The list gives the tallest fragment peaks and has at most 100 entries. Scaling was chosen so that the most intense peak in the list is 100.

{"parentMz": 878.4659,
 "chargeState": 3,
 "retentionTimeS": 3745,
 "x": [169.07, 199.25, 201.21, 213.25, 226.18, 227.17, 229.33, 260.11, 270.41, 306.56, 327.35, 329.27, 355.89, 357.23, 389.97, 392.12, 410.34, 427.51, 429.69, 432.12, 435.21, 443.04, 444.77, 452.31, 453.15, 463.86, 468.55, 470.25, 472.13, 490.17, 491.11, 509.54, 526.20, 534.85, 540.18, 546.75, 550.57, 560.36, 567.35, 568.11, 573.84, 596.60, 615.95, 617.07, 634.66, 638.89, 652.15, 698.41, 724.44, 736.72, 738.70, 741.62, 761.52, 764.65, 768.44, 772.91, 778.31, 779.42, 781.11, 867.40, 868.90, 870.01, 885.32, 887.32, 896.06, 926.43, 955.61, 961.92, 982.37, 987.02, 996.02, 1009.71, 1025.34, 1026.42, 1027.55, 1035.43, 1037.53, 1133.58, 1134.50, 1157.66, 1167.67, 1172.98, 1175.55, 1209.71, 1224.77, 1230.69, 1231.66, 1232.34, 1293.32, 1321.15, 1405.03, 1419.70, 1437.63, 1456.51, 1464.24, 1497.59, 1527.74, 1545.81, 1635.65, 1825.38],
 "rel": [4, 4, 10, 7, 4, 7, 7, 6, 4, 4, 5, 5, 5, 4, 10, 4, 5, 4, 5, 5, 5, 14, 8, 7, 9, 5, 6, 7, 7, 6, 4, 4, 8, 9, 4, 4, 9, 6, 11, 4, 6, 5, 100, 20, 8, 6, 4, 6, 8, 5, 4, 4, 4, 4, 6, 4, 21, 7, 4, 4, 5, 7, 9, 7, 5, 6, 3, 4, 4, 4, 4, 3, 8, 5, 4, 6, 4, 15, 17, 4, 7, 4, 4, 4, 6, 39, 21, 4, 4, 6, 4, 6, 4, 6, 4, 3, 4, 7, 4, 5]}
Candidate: LVAGSTDQLLSAFVPPEEPPLQ[Deamidated]PAR (confidence 20%) / LVAGSTDQ[Deamidated]LLSAFVPPEEPPLQPAR (confidence 10%) / LVAGSTDQLLSAFVPPEEPPLQPAR with an M+1 precursor (confidence 10%)
Assignments under the best match: 213.25 b2+; 389.97 y7++; 443.04 b9++; 472.13 y4+; 567.35 y5-H2O+; 615.95 y11++; 867.40 b9-H2O+; 885.32 b9+; 1037.53 y9+; 1134.50 y10+; 1175.55 y22++; 1635.65 y15+

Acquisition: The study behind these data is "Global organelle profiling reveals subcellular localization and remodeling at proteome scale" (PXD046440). The study's record names Homo sapiens and Human coronavirus OC43. Sample conditions: strain: HEK293; material: cells. The protease here was trypsin. Run on Orbitrap Fusion Lumos, fragmented with HCD. Fragments were measured at unit resolution, so match them within 0.5 m/z.